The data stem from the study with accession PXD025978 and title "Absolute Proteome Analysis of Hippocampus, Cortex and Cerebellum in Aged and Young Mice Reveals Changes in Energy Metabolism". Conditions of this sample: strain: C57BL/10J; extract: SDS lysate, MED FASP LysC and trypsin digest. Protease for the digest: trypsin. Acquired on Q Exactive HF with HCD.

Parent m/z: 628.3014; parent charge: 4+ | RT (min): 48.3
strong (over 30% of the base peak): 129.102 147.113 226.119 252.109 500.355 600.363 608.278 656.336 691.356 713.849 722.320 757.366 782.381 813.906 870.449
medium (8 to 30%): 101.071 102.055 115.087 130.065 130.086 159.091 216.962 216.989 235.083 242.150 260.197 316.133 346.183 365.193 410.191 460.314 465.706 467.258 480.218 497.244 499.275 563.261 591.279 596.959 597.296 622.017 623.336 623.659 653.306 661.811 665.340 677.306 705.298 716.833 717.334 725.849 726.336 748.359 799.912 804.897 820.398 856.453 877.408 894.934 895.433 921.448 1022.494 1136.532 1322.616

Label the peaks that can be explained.
101.071	imm Q
102.055	imm E
129.102	y1-18
130.086	y1-17
147.113	y1
159.091	imm W
226.119	internal-PQ
235.083	b2-17
242.150	internal-QL
252.109	b2
346.183	y6^2+
365.193	b3
410.191	b7^2+
465.706	b8-17^2+
467.258	internal-PQLQ
480.218	b4
596.959	y15^3+
597.296	y15^3+ iso1
608.278	b5
661.811	y11^2+
691.356	y6
705.298	b6-17
716.833	y12-18^2+
717.334	y12-17^2+
722.320	b6
725.849	y12^2+
782.381	y13^2+
820.398	y7
894.934	y15^2+
895.433	y15^2+ iso1
921.448	y8
1022.494	y9
1136.532	y10
1322.616	y11

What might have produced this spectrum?
NHLDQNPQLQWNTTEPSRTCK
Probability correct: 99%